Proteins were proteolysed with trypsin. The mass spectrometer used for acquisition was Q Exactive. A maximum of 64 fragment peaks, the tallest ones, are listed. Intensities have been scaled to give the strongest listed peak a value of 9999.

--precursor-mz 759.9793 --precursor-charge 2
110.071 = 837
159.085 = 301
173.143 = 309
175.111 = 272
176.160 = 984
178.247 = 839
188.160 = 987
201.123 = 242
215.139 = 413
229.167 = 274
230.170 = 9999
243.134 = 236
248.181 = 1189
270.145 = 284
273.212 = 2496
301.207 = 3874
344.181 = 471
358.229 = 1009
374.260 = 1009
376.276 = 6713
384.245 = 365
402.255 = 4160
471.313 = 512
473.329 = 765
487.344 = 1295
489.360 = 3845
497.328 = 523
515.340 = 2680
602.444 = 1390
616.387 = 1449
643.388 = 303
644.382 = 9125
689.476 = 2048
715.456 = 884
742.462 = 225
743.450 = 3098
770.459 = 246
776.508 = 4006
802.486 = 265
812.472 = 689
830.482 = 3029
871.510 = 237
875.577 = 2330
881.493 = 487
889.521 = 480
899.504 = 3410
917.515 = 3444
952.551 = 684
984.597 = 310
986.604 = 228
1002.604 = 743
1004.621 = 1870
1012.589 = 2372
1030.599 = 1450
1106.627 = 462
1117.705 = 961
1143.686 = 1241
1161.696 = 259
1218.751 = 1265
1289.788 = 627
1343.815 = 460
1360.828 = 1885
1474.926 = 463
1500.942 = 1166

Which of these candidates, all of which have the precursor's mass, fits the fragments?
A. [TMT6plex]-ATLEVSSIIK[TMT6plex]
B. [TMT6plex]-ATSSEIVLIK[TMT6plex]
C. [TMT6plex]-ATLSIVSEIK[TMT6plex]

Candidate A. Matched b and y ions: 18 for A, 10 for B and 11 for C.

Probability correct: 99%
Marked peaks:
  201.123 internal SI
  215.139 internal TL
  230.170 whole tag
  243.134 internal LE
  273.212 a1
  301.207 b1
  344.181 internal TLE
  374.260 a2
  376.276 y1
  384.245 b2-H2O
  402.255 b2
  487.344 a3
  489.360 y2
  497.328 b3-H2O
  515.340 b3
  602.444 y3
  616.387 a4
  644.382 b4
  689.476 y4
  715.456 a5
  743.450 b5
  776.508 y5
  802.486 a6
  812.472 b6-H2O
  830.482 b6
  875.577 y6
  889.521 a7
  899.504 b7-H2O
  917.515 b7
  986.604 y7-H2O
  1002.604 a8
  1004.621 y7
  1012.589 b8-H2O
  1030.599 b8
  1117.705 y8
  1143.686 b9
  1218.751 y9